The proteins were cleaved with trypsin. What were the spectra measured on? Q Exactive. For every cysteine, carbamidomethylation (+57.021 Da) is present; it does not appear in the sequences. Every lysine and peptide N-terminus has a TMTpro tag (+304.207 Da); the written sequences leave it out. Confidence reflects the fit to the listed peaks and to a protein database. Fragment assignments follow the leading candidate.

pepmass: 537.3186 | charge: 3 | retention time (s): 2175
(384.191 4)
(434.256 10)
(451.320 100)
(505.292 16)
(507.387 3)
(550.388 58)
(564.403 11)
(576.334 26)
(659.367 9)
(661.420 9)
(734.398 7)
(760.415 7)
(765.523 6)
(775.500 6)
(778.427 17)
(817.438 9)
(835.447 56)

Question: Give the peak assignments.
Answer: {"b1": 434.256, "y1": 451.320, "b2": 505.292, "y2": 550.388, "b3": 576.334, "b4-H2O": 659.367, "y3-NH3": 661.420, "b5-H2O": 760.415, "y4": 775.500, "b5": 778.427, "b6-H2O": 817.438, "b6": 835.447}

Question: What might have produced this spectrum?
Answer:
* EAATTGPQVK | 99%

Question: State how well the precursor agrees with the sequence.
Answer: Error +0.5 ppm vs. calculated m/z 537.3183.

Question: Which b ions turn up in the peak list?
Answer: b1, b2, b3, b5 and b6.

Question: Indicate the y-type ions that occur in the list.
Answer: y1, y2 and y4.